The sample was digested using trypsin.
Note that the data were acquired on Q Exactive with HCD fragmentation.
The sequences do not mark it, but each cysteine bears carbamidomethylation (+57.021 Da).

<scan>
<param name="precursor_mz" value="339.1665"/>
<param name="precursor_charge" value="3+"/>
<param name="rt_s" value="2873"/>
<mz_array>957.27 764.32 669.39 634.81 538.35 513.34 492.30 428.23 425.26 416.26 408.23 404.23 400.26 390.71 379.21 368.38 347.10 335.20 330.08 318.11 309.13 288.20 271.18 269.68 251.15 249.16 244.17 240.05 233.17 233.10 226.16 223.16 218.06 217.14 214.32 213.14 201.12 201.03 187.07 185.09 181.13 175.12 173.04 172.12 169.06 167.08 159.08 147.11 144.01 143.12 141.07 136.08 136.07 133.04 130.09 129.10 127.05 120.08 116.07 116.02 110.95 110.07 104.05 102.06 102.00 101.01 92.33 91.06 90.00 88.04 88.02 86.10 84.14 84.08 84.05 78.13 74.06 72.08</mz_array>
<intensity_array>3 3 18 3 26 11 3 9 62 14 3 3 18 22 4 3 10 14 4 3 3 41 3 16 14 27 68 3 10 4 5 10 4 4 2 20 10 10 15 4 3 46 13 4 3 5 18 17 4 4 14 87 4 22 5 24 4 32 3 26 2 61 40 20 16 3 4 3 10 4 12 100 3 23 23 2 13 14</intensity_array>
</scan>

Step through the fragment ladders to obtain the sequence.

Precursor record: m/z 339.1665 | charge 3+ | neutral mass 1014.478 Da.

y series, read from the C-terminus, starting from water plus a proton (19.018):
y1 175.12: +156.10 = R
y2 288.20: +113.08 = L/I
y3 425.26: +137.06 = H
y4 538.35: +113.09 = L/I
y5 669.39: +131.04 = M
From the end of the y ladder to the whole peptide (MH+): 346.09 = a mass that would fit C(+57.02) + W

b series from the N-terminal end, starting value H+ (1.007):
b2 218.06: +217.05 = a mass that would fit C(+57.02) + G
b3 347.10: +129.04 = E

Putting the steps together: [217.05]EMLHLR. This is not a full sequence. Each L may be isoleucine.

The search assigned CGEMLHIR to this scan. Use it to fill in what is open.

The gap of 217.05 is C[Carbamidomethyl]G, calculated 217.052.
Total: 1014.474 Da calculated, 1014.478 Da from the precursor.

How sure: very strong, 99%
Interpreted peaks:
  84.05 E-H2O immonium
  86.10 L/I immonium
  102.06 E immonium
  104.05 M immonium
  110.07 H immonium
  133.04 a1
  159.08 GE-CO internal
  169.06 GE-H2O internal
  175.12 y1
  187.07 GE internal
  213.14 y3 2+
  218.06 b2
  223.16 LH-CO internal
  251.15 LH internal
  269.68 y4 2+
  271.18 y2-NH3
  288.20 y2
  318.11 GEM internal
  335.20 y5 2+
  347.10 b3
  390.71 y6-H2O 2+
  408.23 y3-NH3
  425.26 y3
  428.23 y7 2+
  538.35 y4
  669.39 y5